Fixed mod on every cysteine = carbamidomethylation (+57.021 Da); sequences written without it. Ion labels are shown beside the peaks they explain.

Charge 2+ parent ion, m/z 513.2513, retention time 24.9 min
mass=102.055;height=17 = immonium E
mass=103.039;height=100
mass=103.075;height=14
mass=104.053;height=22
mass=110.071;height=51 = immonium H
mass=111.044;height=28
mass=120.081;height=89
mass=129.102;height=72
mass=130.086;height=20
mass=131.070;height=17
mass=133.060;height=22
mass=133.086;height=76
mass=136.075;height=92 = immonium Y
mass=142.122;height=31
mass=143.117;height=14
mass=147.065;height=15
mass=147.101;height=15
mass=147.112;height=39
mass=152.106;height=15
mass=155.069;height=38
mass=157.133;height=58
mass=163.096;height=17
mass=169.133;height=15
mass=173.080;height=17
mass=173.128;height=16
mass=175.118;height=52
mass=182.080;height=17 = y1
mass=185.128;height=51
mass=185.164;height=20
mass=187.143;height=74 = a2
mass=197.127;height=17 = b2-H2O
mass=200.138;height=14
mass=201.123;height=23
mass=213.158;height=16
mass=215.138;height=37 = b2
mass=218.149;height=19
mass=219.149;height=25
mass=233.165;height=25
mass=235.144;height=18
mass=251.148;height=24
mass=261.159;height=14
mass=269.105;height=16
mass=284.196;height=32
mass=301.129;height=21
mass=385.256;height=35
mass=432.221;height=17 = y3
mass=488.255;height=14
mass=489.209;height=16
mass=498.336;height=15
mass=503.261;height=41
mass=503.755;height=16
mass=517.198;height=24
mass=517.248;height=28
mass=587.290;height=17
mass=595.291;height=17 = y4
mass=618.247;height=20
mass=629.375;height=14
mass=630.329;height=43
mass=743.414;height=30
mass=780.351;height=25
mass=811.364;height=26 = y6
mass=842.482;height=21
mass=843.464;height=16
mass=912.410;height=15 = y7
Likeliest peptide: LTSEYHIY, moderate, 70%; else something else, very low, 30%

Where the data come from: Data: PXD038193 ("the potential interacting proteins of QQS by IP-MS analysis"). The sample is from Arabidopsis thaliana. The sample: material: anthers; time: flower stage 12-15; genotype: QQS overexpression (35S:QQS-GFP); extract: anti-GFP immunoprecipitation. The proteins underwent trypsin digestion. Setup: LTQ, HCD.